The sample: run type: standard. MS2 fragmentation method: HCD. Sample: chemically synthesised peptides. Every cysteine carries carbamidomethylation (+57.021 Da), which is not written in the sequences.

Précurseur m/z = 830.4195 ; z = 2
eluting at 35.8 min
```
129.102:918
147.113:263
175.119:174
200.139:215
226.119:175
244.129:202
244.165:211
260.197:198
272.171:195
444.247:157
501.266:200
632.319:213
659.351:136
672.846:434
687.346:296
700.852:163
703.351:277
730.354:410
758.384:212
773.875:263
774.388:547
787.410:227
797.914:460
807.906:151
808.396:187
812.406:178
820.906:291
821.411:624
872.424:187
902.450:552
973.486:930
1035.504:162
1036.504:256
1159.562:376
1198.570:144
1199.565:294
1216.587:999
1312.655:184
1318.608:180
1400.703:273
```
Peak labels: 175.119 y1 +R, 272.171 y2 +P, 632.319 y5 +SSW, 703.351 y6 +A, 774.388 y7 +A, 902.450 y8 +Q, 973.486 y9 +A, 1159.562 y10 +W, 1216.587 y11 +G, 672.846 y12++ +K, 730.354 y13++ +D, 773.875 y14++ +S, 444.247 b4, 501.266 b5 +G, 687.346 b6 +W, 758.384 b7 +A, 1198.570 y11-H2O, 1199.565 y11-NH3, 659.351 a6, 821.411 precursor-H2O++, 244.129 internal DK
Suggested sequence: LSDKGWAQAASSWPR (prob. 0.99)
Mass error: +4.8 ppm | Share of listed intensity explained: 61% | Backbone bonds with an ion: 12 of 14 | Stretches of unproven order: S11-W13